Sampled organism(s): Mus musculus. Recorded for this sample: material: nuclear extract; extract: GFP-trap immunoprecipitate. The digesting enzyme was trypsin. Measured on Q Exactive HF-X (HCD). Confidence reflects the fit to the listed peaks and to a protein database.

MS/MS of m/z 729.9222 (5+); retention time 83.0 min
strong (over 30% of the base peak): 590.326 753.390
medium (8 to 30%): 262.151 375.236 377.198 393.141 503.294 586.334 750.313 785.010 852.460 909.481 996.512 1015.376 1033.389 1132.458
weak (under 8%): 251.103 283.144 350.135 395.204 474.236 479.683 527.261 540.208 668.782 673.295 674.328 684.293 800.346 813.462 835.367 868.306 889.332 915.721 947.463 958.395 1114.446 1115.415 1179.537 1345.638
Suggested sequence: GGPPFAFVEFEDPRDAEDAVYGRDGYDYDGYR
Certainty: fairly high, 90%
Modifications: none; Monoisotopic mass: 3644.5757 Da; Mass error: -0.3 ppm; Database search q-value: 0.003; Order taken from the database: G1-A6, E9-D12, P13-D18, A19-V20, G22-D27, Y28-D29, G30-R32
Peak identities: y12++ = 750.313, y20+++ = 785.010, y3 = 395.204, b7 = 674.328, y11++ = 668.782, y24+++ = 958.395, y5 = 673.295, b6 = 527.261, y14++ = 835.367